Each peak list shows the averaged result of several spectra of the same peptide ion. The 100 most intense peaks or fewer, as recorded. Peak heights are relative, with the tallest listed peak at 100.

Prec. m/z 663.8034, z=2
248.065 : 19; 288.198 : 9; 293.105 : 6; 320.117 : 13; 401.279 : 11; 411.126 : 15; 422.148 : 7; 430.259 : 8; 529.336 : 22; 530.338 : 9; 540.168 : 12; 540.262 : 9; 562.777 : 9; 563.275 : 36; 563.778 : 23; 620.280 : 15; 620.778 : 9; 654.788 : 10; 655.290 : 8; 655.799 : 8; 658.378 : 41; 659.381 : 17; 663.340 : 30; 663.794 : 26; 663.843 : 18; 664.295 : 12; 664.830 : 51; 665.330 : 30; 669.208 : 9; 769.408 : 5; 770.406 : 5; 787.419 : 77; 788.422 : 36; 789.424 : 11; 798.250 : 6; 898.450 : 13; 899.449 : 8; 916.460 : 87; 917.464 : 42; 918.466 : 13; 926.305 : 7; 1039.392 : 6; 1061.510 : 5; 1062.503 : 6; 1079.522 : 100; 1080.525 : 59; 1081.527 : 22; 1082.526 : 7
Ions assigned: 288.198 = y2; 401.279 = y3; 529.336 = y4; 658.378 = y5; 787.419 = y6; 916.460 = y7; 1079.522 = y8; 540.262 = y8²⁺; 620.280 = y9²⁺; 248.065 = b2; 411.126 = b3; 540.168 = b4; 669.208 = b5; 798.250 = b6; 926.305 = b7; 1039.392 = b8; 769.408 = y6-H2O; 898.450 = y7-H2O; 1061.510 = y8-H2O; 1062.503 = y8-NH3; 654.788 = parent-H2O²⁺; 663.794 = parent²⁺; 293.105 = internal YE; 422.148 = internal YEE; 530.338 = y4 13C; 620.778 = y9²⁺ 13C; 655.290 = parent-H2O²⁺ 13C; 655.799 = parent-H2O²⁺ 13C2; 659.381 = y5 13C; 664.295 = parent²⁺ 13C; 788.422 = y6 13C; 789.424 = y6 13C2; 899.449 = y7-H2O 13C; 917.464 = y7 13C; 918.466 = y7 13C2; 1080.525 = y8 13C; 1081.527 = y8 13C2; 1082.526 = y8 13C3
Sequences that fit:
1. SC(cam)YEEEQILR - 0.99
Chemical formula: C55H87N15O21S
Share of listed intensity explained: 78%
Cleavages seen: 8 of 9
Order not shown by the fragments: L9-R10

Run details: Sample species: Zea mays. The experiment used CID for fragmentation.